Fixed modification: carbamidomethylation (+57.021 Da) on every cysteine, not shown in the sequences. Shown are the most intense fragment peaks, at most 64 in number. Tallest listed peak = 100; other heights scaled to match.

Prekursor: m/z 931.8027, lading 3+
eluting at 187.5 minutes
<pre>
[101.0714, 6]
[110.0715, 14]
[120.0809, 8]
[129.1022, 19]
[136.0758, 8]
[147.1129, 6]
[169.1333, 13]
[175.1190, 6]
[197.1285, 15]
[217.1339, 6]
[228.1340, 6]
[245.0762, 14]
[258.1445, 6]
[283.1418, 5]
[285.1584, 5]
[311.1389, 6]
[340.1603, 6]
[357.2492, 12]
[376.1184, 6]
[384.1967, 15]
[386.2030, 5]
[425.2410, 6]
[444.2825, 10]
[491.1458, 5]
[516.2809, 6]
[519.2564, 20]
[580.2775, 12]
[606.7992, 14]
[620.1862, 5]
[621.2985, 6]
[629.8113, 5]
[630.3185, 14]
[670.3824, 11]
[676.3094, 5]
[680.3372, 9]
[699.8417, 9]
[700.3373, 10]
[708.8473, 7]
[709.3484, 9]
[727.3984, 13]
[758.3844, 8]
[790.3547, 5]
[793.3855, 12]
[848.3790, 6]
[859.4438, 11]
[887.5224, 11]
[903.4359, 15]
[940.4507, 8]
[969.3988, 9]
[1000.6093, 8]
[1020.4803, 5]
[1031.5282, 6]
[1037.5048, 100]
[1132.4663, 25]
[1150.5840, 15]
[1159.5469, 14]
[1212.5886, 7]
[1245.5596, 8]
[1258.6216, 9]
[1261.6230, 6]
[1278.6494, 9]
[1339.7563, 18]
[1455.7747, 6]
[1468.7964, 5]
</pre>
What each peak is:
imm. Q 101.07
imm. F 120.08
y1-H2O+ 129.10
imm. Y 136.08
y1+ 147.11
b3+ 228.13
internal VTG 258.14
internal QGP 283.14
internal GVQ 285.16
internal FY 311.14
internal TGVQ 386.20
y5+ 516.28
y9++ 519.26
b11++ 580.28
b12-NH3++ 621.30
b12++ 629.81
y6+ 630.32
b13++ 680.34
b14-H2O++ 699.84
b14-NH3++ 700.34
b14++ 708.85
b14++ 13C 709.35
b15++ 758.38
y7+ 793.39
b8+ 859.44
y8+ 940.45
y9-NH3+ 1020.48
y9+ 1037.50
y10+ 1150.58
b11+ 1159.55
b12+ 1258.62
y11-NH3+ 1261.62
y11+ 1278.65
ID: GGLRPSYQANDVTGVQLPFYNSQGPK
Match probability: 99%
Molecular formula: C124H189N35O39
Precursor error: -0.7 ppm
Intensity explained: 56%
Cleavages seen: 14 of 25
Species: Homo sapiens

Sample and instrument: Organism(s): Homo sapiens. Conditions of this sample: material: ejaculated spermatozoa. Protease: trypsin. Dissociation method: HCD.